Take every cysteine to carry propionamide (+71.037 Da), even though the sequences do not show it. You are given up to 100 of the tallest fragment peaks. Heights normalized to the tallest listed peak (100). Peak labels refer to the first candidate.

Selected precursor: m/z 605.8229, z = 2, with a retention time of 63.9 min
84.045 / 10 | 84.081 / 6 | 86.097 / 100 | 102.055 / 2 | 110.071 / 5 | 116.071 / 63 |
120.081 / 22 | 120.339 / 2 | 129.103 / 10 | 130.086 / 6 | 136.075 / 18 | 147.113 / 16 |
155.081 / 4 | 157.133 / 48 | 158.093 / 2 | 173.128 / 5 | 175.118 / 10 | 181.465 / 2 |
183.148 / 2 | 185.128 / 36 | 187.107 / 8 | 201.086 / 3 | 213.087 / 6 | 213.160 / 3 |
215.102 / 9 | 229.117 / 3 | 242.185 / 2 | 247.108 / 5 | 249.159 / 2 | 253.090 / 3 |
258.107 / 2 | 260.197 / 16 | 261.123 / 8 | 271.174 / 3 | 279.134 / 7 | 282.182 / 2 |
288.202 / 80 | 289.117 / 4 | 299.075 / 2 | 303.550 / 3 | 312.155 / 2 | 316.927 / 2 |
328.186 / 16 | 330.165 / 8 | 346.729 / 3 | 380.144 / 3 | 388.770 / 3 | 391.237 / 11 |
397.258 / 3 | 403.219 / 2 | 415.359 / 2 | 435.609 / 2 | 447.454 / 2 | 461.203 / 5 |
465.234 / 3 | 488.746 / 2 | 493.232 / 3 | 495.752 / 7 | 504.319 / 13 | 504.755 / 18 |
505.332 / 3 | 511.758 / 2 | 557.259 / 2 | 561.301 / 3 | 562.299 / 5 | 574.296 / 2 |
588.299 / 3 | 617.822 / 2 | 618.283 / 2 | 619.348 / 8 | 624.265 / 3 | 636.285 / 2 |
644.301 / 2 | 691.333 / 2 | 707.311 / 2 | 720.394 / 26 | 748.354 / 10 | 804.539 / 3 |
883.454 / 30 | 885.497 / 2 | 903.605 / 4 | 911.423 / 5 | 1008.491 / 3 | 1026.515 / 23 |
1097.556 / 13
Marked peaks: 147.113 = y1 +K, 260.197 = y2 +L, 391.237 = y3 +M, 504.319 = y4 +L, 619.348 = y5 +D, 720.394 = y6 +T, 883.454 = y7 +Y, 1026.515 = y8 +E(+14.02), 1097.556 = y9 +A, 185.128 = b2 +LA, 328.186 = b3 +E(+14.02), 129.103 = y1-H2O, 130.086 = y1-NH3, 242.185 = y2-H2O, 504.755 = y8-H2O 2+, 157.133 = a2, 187.107 = int. AE(+14.02)-CO, 215.102 = int. AE(+14.02), 229.117 = int. DL, 312.155 = int. TDL-H2O, 330.165 = int. TDL, 380.144 = int. YTD, 461.203 = int. TDLM, 493.232 = int. YTDL, 84.081 = imm. K-NH3, 86.097 = imm. L/I, 136.075 = imm. Y
Sequence: LAE(+14.02)YTDLMLK (prob. 0.90)
PTMs: methylation on E3; Molecular formula: C55H91N11O17S; Calculated monoisotopic mass: 1209.6315 Da; Backbone bonds with an ion: 9 of 9; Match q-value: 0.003; From protein: Calbindin (CALB1, P04467); Order taken from the database: none

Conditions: The specimen is from Bos taurus. Experimental condition: strain: German Holstein; material: kidney cortex and medulla; medium: total mixed ration, 15% crude protein. The protein sample was treated with trypsin for digestion. Instrument for these spectra: Q Exactive HF.